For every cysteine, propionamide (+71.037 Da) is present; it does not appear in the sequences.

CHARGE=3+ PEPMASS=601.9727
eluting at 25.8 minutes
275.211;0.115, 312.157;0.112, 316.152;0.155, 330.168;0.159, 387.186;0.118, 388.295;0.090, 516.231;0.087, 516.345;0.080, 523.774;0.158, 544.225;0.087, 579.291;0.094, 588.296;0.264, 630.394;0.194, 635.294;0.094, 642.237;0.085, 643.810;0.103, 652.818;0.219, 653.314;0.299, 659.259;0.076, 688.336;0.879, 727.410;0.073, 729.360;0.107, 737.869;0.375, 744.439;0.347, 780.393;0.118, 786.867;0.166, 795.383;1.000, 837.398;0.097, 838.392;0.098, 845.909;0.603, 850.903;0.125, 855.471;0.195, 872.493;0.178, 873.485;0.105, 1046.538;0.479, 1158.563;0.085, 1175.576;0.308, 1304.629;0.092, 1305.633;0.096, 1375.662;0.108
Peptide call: LTDVAEECQNNQLKK
Chance of being right: 99%
Other candidates: -
Calculated monoisotopic mass: 1802.8833 Da
Mass error: +7.2 ppm
Bonds covered: 13 of 14
Observed mass: 1802.896 Da
Labelled peaks: 275.211: y2, 312.157: b3-18, 316.152: int(TDV), 330.168: b3, 387.186: int(TDVA), 388.295: y3, 516.345: y4, 523.774: y8(2+), 579.291: y9-18(2+), 588.296: y9(2+), 630.394: y5, 643.810: y10-18(2+), 652.818: y10(2+), 653.314: y10(2+) 13C, 688.336: y11(2+), 727.410: y6-17, 729.360: y12-17(2+), 737.869: y12(2+), 744.439: y6, 786.867: y13-17(2+), 795.383: y13(2+), 837.398: y14-17(2+), 845.909: y14(2+), 855.471: y7-17, 872.493: y7, 1046.538: y8, 1158.563: y9-17, 1175.576: y9, 1304.629: y10, 1305.633: y10 13C, 1375.662: y11

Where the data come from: Biological source: Homo sapiens. Sample details: material: cerebral cortex; clinical group: Alzheimer disease; extract: sarkosyl-insoluble fraction. The digestion used trypsin. The mass spectrometer was timsTOF Pro.